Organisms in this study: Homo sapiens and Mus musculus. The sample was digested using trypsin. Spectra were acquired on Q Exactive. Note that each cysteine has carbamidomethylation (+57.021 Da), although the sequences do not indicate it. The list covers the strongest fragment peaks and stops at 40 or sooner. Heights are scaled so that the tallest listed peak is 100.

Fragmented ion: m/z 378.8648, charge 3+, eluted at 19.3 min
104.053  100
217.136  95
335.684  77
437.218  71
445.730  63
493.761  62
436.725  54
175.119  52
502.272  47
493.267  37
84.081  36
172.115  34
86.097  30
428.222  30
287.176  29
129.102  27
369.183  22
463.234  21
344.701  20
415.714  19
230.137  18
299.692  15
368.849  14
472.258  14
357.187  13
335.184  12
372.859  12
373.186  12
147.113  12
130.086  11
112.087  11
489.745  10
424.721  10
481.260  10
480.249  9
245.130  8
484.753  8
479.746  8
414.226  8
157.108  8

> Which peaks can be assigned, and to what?
86.097 [immonium L/I], 104.053 [immonium M], 112.087 [immonium R-NH3], 157.108 [y1-H2O+], 175.119 [y1+], 217.136 [a2+], 245.130 [b2+], 335.184 [y8+++], 344.701 [y5++], 372.859 [prec-H2O+++], 373.186 [prec-NH3+++], 436.725 [y7-H2O++], 437.218 [y7-NH3++], 445.730 [y7++], 493.267 [y8-H2O++], 493.761 [y8-NH3++], 502.272 [y8++]

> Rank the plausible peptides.
MISDRNSRR - firm